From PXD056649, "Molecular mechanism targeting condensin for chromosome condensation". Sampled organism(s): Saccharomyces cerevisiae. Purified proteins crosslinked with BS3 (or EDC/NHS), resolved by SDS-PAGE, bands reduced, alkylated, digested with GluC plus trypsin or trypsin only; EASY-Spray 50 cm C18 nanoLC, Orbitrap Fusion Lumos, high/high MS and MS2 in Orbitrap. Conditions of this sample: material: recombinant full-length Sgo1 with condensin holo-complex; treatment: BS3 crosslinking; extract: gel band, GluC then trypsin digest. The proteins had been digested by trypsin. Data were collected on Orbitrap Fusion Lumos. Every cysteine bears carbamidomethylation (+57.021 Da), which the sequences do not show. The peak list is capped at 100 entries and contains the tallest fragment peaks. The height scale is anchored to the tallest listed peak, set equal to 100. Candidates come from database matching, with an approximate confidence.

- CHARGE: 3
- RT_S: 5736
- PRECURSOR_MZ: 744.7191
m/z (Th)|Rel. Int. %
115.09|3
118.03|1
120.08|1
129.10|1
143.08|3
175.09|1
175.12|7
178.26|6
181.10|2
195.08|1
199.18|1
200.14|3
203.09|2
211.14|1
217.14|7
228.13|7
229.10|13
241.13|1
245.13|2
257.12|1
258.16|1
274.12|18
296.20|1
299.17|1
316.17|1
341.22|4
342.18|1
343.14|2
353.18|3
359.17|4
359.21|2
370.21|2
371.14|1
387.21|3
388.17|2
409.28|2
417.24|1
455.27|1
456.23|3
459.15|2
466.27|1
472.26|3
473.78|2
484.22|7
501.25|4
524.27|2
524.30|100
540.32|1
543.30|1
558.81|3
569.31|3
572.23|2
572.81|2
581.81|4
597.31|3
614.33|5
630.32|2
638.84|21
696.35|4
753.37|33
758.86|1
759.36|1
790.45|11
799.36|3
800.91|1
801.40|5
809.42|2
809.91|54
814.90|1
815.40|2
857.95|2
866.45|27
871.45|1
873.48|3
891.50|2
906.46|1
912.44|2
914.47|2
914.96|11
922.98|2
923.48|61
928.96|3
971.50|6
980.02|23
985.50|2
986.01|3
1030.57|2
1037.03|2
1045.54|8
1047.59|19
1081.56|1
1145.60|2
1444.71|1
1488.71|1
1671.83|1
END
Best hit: AAMLNLINDNN(deam)TRPYILER
Certainty: confident
Modifications: deamidation on N11; Bond coverage: 14 of 18; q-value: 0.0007; Protein: Condensin complex subunit 3 (YCG1, Q06680); Stretches of unproven order: P14-I16, L17-E18
Ions assigned: 175.12 -> y1 +R, 417.24 -> y3 +LE, 790.45 -> y6 +PYI, 473.78 -> y7++ +R, 1047.59 -> y8 +T, 524.30 -> y8++, 581.81 -> y9++ +N(deam), 638.84 -> y10++ +N, 696.35 -> y11++ +D, 753.37 -> y12++ +N, 809.91 -> y13++ +I, 866.45 -> y14++ +L, 923.48 -> y15++ +N, 980.02 -> y16++ +L, 1045.54 -> y17++ +M, 143.08 -> b2 +AA, 274.12 -> b3 +M, 387.21 -> b4 +L, 501.25 -> b5 +N, 614.33 -> b6 +L, 1030.57 -> y8-NH3, 1145.60 -> y9-NH3, 572.81 -> y9-H2O++, 630.32 -> y10-NH3++, 1488.71 -> y12-NH3, 800.91 -> y13-H2O++, 801.40 -> y13-NH3++, 857.95 -> y14-NH3++, 914.47 -> y15-H2O++, 914.96 -> y15-NH3++, 971.50 -> y16-NH3++, 1037.03 -> y17-NH3++, 484.22 -> b5-NH3, 597.31 -> b6-NH3, 115.09 -> a2, 359.21 -> a4, 175.09 -> internal AM-CO, 200.14 -> internal LN-CO, 203.09 -> internal AM, 217.14 -> internal ML-CO, 228.13 -> internal LN, 245.13 -> internal ML, 258.16 -> internal TR, 316.17 -> internal AML, 341.22 -> internal LNL, 359.17 -> internal MLN, 459.15 -> internal NDNN(deam), 472.26 -> internal MLNL